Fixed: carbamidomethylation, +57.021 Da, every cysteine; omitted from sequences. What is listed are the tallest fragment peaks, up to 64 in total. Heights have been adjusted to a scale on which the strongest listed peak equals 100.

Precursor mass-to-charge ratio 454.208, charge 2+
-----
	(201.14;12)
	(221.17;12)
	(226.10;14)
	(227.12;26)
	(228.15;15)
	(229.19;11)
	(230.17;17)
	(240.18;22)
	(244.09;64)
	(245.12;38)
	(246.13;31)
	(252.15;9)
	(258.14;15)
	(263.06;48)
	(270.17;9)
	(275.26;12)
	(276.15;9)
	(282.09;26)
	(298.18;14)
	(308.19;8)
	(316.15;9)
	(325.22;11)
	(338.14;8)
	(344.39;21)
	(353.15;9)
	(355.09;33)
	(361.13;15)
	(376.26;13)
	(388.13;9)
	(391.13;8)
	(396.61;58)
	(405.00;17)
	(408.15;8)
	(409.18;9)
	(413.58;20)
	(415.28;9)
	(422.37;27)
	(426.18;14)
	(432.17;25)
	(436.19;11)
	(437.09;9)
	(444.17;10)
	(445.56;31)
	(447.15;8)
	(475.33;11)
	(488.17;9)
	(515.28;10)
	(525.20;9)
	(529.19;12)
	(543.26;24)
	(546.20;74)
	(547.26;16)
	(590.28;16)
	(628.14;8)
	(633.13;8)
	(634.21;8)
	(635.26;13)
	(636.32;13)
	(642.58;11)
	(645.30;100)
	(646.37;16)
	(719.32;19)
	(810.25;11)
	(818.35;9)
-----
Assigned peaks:
361.13,y2
432.17,y3
546.20,y4
645.30,y5
396.61,y6++
263.06,b2
628.14,y5-NH3
529.19,b5-H2O or y4-NH3
445.56,prec-H2O++
646.37,y5 isotope
Leading candidate: DM[+15.9949]VNAWR
Est. probability: 99%
Could also be: none found
Modified residues: oxidation on M2
Molecular formula: C38H58N12O12S
Intensity explained: 32%
Bonds covered: 5 of 6
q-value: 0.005
From protein: Bacillopeptidase F (bpr, P16397)
Location: 359-365
Taxon: Bacillus subtilis
Order not shown by the fragments: W6-R7

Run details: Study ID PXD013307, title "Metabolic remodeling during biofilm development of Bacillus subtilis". The sample under study is from Bacillus subtilis subsp. subtilis NCIB 3610 = ATCC 6051 = DSM 10. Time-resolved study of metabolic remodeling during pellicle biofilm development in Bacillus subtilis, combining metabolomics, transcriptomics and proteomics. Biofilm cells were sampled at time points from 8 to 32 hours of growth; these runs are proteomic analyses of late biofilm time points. Sample details: strain: NCIB 3610; material: pellicle biofilm cells; time: 32 h. The protease used was trypsin. Method used for fragmentation: HCD. Fragments were measured at unit resolution, so match them within 0.5 m/z.